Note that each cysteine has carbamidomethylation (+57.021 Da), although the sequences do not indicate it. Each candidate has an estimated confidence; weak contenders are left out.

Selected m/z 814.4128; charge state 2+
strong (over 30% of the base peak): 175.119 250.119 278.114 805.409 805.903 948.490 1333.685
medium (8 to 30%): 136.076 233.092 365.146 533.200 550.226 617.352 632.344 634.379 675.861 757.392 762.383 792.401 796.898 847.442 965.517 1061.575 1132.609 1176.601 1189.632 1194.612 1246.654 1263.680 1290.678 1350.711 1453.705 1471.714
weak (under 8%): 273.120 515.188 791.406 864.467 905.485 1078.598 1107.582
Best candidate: NYSGGAITTEFGVRR [0.99]
Calculated mass: 1626.8114 Da
Precursor mass error: -0.2 ppm
Explained intensity: 83%
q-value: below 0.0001
Protein: RagB/SusD domain protein (Fjoh_4558, A5FB66)
Position in protein: 471-485
Protein's organism: Flavobacterium johnsoniae
Order not shown by the fragments: G4-A6, T9-E10, F11-R14
Marked peaks: 175.119 is y1, 634.379 is y5, 864.467 is y7, 965.517 is y8, 1078.598 is y9, 1263.680 is y12, 632.344 is y12^2+, 1350.711 is y13, 675.861 is y13^2+, 757.392 is y14^2+, 278.114 is b2, 365.146 is b3, 550.226 is b6, 1453.705 is b14, 617.352 is y5-NH3, 847.442 is y7-NH3, 948.490 is y8-NH3, 1061.575 is y9-NH3, 1132.609 is y10-NH3, 1189.632 is y11-NH3, 1246.654 is y12-NH3, 1333.685 is y13-NH3, 533.200 is b6-NH3, 250.119 is a2, 805.409 is parent-H2O^2+, 805.903 is parent-NH3^2+, 273.120 is int(SGGA), 136.076 is immonium Y

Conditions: Species sampled: Flavobacterium johnsoniae UW101. Sample conditions: strain: UW101; extract: SDS-PAGE gel bands, trypsin digest. Proteins were subjected to digestion with trypsin. Instrument for these spectra: Orbitrap Fusion Lumos.